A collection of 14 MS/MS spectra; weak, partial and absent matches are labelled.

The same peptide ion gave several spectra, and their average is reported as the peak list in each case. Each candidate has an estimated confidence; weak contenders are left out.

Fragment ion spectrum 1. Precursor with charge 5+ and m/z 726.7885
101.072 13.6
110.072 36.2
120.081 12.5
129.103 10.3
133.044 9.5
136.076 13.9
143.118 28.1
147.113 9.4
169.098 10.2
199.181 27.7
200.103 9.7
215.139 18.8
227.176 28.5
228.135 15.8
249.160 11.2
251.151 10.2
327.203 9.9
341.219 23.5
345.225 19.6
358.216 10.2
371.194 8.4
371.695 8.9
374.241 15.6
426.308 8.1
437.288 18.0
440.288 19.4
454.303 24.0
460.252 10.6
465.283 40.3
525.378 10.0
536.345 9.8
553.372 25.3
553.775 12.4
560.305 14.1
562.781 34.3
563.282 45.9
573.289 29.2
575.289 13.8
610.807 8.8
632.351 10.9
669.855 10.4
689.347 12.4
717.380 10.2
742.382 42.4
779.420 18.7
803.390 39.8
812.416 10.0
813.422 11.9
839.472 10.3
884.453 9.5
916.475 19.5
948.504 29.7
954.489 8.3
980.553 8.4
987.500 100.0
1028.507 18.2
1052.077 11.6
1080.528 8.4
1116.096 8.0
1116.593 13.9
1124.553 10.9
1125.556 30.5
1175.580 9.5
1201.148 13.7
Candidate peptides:
  VAGEALSRPVVSDGLVLIHTSN[Deamidated]GQLQALNEADGAVK 90%
Peak annotations:
147.113: y1
374.241: y4
560.305: y6
689.347: y7
803.390: y8
916.475: y9
228.135: b3
980.553: b10
669.855: b14(2+)
129.103: y1-H2O
143.118: a2
371.194: GEAL internal
465.283: LIHT internal
101.072: imm. Q
110.072: imm. H

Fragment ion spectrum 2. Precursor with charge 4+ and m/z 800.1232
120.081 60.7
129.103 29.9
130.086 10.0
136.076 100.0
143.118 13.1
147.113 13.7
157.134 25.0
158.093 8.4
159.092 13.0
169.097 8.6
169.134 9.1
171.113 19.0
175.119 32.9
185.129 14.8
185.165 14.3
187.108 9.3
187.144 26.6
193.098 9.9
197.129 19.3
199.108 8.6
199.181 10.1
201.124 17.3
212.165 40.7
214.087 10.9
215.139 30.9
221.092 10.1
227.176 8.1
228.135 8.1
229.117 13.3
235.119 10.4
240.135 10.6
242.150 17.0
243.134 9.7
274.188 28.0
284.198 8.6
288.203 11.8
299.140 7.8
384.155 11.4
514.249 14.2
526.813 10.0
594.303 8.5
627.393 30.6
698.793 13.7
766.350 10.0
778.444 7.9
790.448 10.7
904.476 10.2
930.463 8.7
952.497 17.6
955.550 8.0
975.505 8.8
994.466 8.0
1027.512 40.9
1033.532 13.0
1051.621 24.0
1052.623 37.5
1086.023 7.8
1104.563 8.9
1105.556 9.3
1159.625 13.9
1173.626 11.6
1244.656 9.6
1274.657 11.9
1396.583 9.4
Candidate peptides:
  VANDDGYDLGQGAGFYLNATQPPWATHYR 60%
  none of these 40%
Peak annotations:
175.119: y1
930.463: y7
1027.512: y8
171.113: b2
158.093: y1-NH3
143.118: a2
120.081: imm. F
136.076: imm. Y
159.092: imm. W

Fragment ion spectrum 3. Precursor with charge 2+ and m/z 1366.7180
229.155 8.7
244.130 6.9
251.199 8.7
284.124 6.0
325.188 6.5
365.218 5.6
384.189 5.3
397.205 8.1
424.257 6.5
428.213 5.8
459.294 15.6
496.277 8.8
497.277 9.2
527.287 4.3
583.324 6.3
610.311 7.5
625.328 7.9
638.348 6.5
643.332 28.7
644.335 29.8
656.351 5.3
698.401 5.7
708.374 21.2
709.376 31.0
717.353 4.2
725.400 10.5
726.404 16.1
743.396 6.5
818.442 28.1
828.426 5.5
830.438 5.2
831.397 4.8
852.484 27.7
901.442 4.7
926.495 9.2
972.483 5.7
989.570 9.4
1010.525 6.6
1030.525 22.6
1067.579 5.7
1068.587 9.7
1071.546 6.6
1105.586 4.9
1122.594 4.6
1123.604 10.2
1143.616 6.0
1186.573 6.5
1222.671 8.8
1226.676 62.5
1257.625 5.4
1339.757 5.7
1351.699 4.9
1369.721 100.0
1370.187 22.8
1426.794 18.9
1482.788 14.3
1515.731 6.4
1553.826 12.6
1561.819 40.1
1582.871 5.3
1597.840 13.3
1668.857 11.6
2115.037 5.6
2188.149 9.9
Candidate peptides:
  VGMTRIFTEDGVSIPVTVIEVEANR 90%
Peak annotations:
717.353: y6
830.438: y7
1226.676: y11
1339.757: y12
1426.794: y13
1582.871: y15
2188.149: y20
1122.594: b21(2+)

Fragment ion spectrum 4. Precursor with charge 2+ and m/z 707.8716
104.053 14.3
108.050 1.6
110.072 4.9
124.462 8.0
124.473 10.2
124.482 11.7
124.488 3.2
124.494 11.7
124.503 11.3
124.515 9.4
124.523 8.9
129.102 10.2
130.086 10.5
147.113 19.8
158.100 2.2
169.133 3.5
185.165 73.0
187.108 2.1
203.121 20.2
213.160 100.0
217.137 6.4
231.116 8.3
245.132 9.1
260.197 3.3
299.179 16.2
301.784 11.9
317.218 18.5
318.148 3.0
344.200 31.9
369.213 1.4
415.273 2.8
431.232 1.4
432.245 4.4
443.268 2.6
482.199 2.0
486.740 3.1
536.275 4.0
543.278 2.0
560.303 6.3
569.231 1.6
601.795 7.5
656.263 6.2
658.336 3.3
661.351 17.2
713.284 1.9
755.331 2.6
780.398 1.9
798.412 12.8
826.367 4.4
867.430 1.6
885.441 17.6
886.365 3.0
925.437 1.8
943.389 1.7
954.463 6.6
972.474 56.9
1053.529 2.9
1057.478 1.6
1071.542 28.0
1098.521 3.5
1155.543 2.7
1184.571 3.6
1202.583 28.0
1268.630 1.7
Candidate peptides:
  VLMVSSHTQDGLK 99%
Peak annotations:
147.113: y1
260.197: y2
317.218: y3
432.245: y4
560.303: y5
661.351: y6
798.412: y7
885.441: y8
972.474: y9
486.740: y9(2+)
1071.542: y10
536.275: y10(2+)
1202.583: y11
601.795: y11(2+)
658.336: y12(2+)
213.160: b2
344.200: b3
443.268: b4
1098.521: b10
1155.543: b11
1268.630: b12
129.102: y1-H2O
130.086: y1-NH3
543.278: y5-NH3
780.398: y7-H2O
867.430: y8-H2O
954.463: y9-H2O
1053.529: y10-H2O
1184.571: y11-H2O
185.165: a2
415.273: a4
187.108: VS internal
203.121: MV-CO internal
217.137: LM-CO internal
231.116: MV internal
245.132: LM internal
318.148: MVS internal
431.232: LMVS internal
482.199: HTQD internal
104.053: imm. M
110.072: imm. H

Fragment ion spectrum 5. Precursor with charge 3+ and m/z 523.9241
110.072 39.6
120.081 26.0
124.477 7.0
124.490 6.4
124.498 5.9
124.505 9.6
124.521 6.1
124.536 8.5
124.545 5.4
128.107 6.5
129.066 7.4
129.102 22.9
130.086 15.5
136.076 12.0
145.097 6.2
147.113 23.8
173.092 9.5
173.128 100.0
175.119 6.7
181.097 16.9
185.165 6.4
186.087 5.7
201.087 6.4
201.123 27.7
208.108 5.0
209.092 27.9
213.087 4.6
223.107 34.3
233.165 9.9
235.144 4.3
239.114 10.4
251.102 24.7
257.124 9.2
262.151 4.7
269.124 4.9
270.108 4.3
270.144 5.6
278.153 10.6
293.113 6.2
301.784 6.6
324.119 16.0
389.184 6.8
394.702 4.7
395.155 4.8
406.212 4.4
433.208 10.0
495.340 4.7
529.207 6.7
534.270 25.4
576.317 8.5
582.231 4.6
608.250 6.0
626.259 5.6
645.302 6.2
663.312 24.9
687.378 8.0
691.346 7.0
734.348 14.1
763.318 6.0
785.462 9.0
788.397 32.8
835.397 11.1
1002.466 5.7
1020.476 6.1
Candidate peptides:
  TVSYVGQTAEGAQMK 99%
Peak annotations:
147.113: y1
278.153: y2
406.212: y3
534.270: y5
663.312: y6
734.348: y7
835.397: y8
1020.476: y10
201.123: b2
129.102: y1-H2O
130.086: y1-NH3
389.184: y3-NH3
645.302: y6-H2O
1002.466: y10-H2O
270.144: b3-H2O
433.208: b4-H2O
173.128: a2
257.124: GAQ internal
136.076: imm. Y

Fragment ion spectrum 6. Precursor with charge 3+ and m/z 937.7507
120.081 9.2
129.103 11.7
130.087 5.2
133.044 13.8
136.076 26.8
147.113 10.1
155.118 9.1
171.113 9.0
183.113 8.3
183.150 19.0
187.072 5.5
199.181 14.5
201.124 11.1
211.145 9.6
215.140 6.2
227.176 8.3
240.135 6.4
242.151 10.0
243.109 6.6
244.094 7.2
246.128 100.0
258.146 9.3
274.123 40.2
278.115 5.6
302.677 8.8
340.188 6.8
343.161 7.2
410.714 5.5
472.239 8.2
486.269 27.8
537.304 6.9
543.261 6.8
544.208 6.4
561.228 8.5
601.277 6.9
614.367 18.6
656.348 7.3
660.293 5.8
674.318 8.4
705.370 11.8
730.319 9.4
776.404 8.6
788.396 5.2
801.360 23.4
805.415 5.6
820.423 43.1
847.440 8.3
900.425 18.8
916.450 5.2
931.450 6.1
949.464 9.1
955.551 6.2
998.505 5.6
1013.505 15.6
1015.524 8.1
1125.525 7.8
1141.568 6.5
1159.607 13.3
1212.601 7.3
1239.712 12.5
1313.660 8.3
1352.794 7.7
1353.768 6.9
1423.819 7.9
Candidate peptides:
  VENYESMN[Deamidated]IDYVVEDYAAGC[Carbamidomethyl]LVEK 80%
  VEN[Deamidated]YESMNIDYVVEDYAAGC[Carbamidomethyl]LVEK 5%
Peak annotations (best match):
147.113: y1
705.370: y6
776.404: y7
847.440: y8
1125.525: y10
343.161: b3
129.103: y1-H2O
130.087: y1-NH3
258.146: y2-H2O
201.124: a2
133.044: imm. C(cam)
136.076: imm. Y

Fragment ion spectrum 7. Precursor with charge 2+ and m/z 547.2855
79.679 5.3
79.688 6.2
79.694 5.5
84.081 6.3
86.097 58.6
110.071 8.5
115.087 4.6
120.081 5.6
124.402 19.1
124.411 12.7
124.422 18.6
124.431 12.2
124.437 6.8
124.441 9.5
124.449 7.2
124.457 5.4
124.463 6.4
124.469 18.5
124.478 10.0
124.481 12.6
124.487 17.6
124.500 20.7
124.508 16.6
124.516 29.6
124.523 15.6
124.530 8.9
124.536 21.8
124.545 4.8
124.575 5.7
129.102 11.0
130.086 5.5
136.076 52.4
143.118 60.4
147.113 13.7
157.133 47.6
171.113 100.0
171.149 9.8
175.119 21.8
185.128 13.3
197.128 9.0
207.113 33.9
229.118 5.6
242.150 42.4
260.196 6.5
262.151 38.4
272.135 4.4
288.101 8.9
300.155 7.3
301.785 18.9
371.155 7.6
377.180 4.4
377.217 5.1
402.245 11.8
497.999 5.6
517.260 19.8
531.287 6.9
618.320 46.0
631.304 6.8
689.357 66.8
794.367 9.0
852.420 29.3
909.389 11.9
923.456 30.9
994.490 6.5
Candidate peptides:
  VAAYASEINR 99%
Peak annotations:
175.119: y1
402.245: y3
531.287: y4
618.320: y5
689.357: y6
852.420: y7
923.456: y8
994.490: y9
171.113: b2
242.150: b3
272.135: y2-NH3
143.118: a2
377.180: AAYA internal
86.097: imm. L/I
136.076: imm. Y

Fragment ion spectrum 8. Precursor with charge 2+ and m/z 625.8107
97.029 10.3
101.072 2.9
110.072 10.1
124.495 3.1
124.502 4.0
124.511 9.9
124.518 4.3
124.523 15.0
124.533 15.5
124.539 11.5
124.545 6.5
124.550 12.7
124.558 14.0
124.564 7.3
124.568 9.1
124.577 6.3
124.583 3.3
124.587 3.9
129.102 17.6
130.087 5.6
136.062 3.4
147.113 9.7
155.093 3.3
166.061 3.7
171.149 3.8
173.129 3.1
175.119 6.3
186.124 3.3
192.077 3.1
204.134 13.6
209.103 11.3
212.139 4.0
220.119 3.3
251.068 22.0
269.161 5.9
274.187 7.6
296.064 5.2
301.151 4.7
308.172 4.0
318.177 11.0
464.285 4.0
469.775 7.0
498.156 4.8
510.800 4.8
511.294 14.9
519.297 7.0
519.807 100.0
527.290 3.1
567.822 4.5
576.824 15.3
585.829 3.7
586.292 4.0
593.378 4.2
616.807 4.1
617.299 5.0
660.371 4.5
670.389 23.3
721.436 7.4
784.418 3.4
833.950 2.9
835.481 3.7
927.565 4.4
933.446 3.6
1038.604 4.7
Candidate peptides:
  VDGT[Phospho]KPVAEVR 90%
Peak annotations:
175.119: y1
274.187: y2
670.389: y6
469.775: y9-H3PO4(2+)
527.290: y10-H3PO4(2+)
576.824: precursor-H3PO4(2+)
616.807: precursor-H2O(2+)
617.299: precursor-NH3(2+)

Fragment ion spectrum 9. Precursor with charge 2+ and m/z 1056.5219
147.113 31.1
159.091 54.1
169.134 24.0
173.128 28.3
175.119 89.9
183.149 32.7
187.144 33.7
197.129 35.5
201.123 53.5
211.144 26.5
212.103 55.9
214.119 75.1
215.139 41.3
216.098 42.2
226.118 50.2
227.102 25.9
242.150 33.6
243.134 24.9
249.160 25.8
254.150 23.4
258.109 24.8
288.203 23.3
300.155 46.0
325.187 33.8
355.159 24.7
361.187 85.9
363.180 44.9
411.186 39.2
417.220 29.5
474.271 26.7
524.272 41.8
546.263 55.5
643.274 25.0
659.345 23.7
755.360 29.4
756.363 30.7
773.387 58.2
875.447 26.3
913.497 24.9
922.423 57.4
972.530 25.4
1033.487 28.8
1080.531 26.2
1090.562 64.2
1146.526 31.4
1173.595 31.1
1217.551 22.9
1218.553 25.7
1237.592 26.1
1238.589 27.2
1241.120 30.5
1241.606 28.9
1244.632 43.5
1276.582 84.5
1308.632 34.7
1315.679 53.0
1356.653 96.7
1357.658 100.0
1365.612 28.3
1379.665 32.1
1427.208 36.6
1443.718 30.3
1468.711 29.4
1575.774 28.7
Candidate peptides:
  VNFLMQAAM[Oxidation]GFINIEQNR 99%
Peak annotations:
175.119: y1
417.220: y3
546.263: y4
659.345: y5
773.387: y6
1090.562: y9
1237.592: y10
1308.632: y11
1379.665: y12
214.119: b2
361.187: b3
474.271: b4
875.447: b8
756.363: y6-NH3
1173.595: y10-CH4SO
1244.632: y11-CH4SO
1315.679: y12-CH4SO
1443.718: y13-CH4SO
1238.589: y10 13C

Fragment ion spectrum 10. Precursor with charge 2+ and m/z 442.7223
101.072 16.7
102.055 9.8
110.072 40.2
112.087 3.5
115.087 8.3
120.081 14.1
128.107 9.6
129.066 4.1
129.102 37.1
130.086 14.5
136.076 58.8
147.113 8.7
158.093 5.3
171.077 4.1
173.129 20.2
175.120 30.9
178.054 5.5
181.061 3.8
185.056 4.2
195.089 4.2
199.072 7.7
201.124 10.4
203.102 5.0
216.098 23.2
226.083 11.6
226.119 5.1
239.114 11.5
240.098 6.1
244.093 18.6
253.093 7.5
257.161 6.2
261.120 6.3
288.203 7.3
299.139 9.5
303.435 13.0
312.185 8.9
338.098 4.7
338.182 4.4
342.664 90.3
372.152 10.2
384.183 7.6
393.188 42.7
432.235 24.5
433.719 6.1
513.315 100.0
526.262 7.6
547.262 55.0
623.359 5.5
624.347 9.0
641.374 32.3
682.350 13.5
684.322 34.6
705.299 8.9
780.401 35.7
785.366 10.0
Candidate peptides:
  VTHDAWR 98%
Peak annotations:
175.120: y1
432.235: y3
547.262: y4
684.322: y5
342.664: y5(2+)
785.366: y6
393.188: y6(2+)
201.124: b2
338.182: b3
158.093: y1-NH3
384.183: y6-H2O(2+)
173.129: a2
433.719: precursor-H2O(2+)
110.072: imm. H
112.087: imm. R-NH3

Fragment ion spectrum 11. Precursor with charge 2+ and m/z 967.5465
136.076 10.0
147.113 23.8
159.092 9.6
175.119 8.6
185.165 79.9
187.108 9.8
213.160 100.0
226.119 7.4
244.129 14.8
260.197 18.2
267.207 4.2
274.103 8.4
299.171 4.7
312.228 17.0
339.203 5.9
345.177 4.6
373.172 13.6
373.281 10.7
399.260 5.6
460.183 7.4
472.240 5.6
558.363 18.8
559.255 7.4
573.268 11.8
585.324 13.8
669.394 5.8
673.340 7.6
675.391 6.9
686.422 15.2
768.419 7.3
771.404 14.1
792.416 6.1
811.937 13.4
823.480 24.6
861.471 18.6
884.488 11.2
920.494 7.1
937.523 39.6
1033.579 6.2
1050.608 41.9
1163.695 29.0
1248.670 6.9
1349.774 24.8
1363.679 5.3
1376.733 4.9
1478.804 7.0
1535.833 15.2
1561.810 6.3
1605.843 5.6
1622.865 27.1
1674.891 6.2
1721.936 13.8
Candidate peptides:
  VIVSGEWLLNHQGQLIK 99%
Peak annotations:
147.113: y1
260.197: y2
373.281: y3
558.363: y5
686.422: y6
823.480: y7
937.523: y8
1050.608: y9
1163.695: y10
1349.774: y11
675.391: y11(2+)
1478.804: y12
1535.833: y13
768.419: y13(2+)
1622.865: y14
811.937: y14(2+)
1721.936: y15
861.471: y15(2+)
213.160: b2
312.228: b3
399.260: b4
585.324: b6
771.404: b7
884.488: b8
1248.670: b11
1376.733: b12
1561.810: b14
1674.891: b15
669.394: y6-NH3
920.494: y8-NH3
1033.579: y9-NH3
1605.843: y14-NH3
185.165: a2
187.108: VS internal
226.119: VSG-H2O internal
244.129: VSG internal
274.103: SGE internal
299.171: GQL internal
373.172: VSGE internal
460.183: SGEW internal
159.092: imm. W

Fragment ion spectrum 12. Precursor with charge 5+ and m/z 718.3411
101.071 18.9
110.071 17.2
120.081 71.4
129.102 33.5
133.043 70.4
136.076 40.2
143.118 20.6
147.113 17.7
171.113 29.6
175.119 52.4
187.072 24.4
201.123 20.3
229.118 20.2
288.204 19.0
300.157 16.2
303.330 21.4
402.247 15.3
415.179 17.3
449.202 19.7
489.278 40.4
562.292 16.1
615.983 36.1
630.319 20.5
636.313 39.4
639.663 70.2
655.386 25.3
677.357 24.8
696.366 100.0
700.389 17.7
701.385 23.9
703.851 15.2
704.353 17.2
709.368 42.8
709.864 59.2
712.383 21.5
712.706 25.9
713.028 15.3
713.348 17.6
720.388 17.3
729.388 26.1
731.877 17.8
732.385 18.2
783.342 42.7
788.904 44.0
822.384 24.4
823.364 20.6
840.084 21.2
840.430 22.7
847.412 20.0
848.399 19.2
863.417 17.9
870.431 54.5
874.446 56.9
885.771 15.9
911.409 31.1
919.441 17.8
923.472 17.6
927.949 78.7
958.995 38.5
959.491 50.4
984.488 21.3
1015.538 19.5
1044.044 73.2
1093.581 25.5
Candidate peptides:
  VRDEFATFFHRPQTLALGVC[Carbamidomethyl]NGC[Carbamidomethyl]QM[Oxidation]M[Oxidation]SNLR 90%
Peak annotations:
175.119: y1
288.204: y2
402.247: y3
489.278: y4
636.313: y5
783.342: y6
911.409: y7
703.851: b11(2+)
923.472: b15(2+)
615.983: b15(3+)
958.995: b16(2+)
639.663: b16(3+)
1015.538: b17(2+)
677.357: b17(3+)
1044.044: b18(2+)
696.366: b18(3+)
1093.581: b19(2+)
729.388: b19(3+)
847.412: y7-CH4SO
120.081: b2-NH3(2+)
449.202: EFAT internal
101.071: imm. Q
110.071: imm. H
133.043: imm. C(cam)
704.353: b11(2+) 13C
959.491: b16(2+) 13C

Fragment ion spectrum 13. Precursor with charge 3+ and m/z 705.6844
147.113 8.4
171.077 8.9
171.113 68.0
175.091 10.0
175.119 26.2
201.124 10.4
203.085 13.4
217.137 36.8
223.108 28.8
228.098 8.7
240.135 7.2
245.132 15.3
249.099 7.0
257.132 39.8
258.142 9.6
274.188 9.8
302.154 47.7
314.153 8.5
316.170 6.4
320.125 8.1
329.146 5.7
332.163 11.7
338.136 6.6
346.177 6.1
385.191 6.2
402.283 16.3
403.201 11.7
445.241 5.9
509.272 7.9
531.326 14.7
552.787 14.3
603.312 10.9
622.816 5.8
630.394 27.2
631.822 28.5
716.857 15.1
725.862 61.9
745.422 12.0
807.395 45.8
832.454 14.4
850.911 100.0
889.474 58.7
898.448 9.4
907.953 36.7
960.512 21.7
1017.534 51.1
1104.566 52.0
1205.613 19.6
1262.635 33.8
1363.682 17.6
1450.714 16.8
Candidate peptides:
  VAMLSYSTGTSGAGSDVEKVR 99%
Peak annotations:
175.119: y1
274.188: y2
402.283: y3
531.326: y4
630.394: y5
745.422: y6
832.454: y7
889.474: y8
445.241: y8(2+)
960.512: y9
1017.534: y10
509.272: y10(2+)
1104.566: y11
552.787: y11(2+)
1205.613: y12
603.312: y12(2+)
1262.635: y13
631.822: y13(2+)
1363.682: y14
1450.714: y15
725.862: y15(2+)
807.395: y16(2+)
850.911: y17(2+)
171.113: b2
302.154: b3
622.816: y13-H2O(2+)
716.857: y15-H2O(2+)
898.448: y18-H2O(2+)
175.091: AM-CO internal
201.124: LS internal
203.085: AM internal
217.137: ML-CO internal
240.135: EK-H2O internal
245.132: ML internal
258.142: EK internal
314.153: MLS-H2O internal
316.170: AML internal
320.125: SYS-H2O internal
332.163: MLS internal
338.136: SYS internal
403.201: AMLS internal

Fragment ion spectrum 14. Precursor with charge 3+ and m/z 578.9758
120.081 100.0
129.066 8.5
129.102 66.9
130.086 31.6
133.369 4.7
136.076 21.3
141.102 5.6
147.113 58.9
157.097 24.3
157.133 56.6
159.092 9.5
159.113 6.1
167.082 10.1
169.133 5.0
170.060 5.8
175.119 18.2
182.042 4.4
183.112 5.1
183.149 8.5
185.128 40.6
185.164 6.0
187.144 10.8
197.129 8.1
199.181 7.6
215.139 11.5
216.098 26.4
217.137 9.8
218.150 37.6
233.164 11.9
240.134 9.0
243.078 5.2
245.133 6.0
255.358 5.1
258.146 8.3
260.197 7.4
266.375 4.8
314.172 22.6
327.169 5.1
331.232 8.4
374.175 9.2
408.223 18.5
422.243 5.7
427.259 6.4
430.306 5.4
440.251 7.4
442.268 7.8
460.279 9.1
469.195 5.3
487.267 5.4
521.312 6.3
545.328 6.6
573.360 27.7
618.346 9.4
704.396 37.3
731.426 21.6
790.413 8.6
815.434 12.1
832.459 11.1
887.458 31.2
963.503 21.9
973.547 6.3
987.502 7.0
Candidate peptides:
  VGTLSVSQMQMIEIAK 99%
Peak annotations:
147.113: y1
218.150: y2
331.232: y3
460.279: y4
573.360: y5
704.396: y6
832.459: y7
963.503: y8
157.097: b2
258.146: b3
130.086: y1-NH3
442.268: y4-H2O
815.434: y7-NH3
408.223: y7-NH3(2+)
240.134: b3-H2O
440.251: b5-H2O
129.102: a2
157.133: IA-CO internal
185.128: IA internal
187.144: TL-CO internal
197.129: TL-H2O internal
215.139: TL internal
216.098: SQ internal
217.137: MI-CO internal
245.133: MI internal
314.172: EIA internal
374.175: MIE internal
427.259: IEIA internal

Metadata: Species: Escherichia coli. The fragmentation method was HCD.